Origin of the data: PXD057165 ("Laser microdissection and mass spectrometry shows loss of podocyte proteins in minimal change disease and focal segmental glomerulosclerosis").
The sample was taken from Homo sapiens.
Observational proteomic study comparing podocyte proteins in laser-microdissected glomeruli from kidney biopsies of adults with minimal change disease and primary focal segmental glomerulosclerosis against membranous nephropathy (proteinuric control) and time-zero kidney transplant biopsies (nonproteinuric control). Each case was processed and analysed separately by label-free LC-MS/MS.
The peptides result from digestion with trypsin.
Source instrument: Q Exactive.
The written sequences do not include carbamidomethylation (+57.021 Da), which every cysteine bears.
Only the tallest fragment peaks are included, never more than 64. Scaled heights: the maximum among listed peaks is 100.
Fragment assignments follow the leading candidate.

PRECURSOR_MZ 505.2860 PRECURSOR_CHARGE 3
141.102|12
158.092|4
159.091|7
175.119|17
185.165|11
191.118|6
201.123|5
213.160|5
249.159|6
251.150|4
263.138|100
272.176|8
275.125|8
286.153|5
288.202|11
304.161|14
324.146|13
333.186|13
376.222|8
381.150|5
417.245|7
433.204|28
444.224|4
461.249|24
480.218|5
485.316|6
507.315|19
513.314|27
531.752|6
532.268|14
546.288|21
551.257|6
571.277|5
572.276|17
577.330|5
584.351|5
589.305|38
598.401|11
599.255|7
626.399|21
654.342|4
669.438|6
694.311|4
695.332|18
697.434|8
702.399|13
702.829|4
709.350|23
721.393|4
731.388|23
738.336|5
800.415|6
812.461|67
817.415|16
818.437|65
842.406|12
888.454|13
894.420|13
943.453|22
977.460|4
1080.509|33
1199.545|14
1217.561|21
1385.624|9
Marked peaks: 175.119 -> y1, 333.186 -> y3, 461.249 -> y4, 589.305 -> y5, 817.415 -> y7, 888.454 -> y8, 513.314 -> b5, 626.399 -> b6, 697.434 -> b7, 812.461 -> b8, 158.092 -> y1-NH3, 444.224 -> y4-NH3, 572.276 -> y5-NH3, 286.153 -> y5-H2O++, 485.316 -> a5, 598.401 -> a6, 669.438 -> a7
Putative peptide: GR(+28.03)SALLADIQQGTR
Est. probability: 85%
Share of listed intensity explained: 31% | Protein match: WAS/WASL-interacting protein family member 3 (WIPF3, A6NGB9) | Residues: 45-58 | Residues the ladder does not order: G1-L5, G12-T13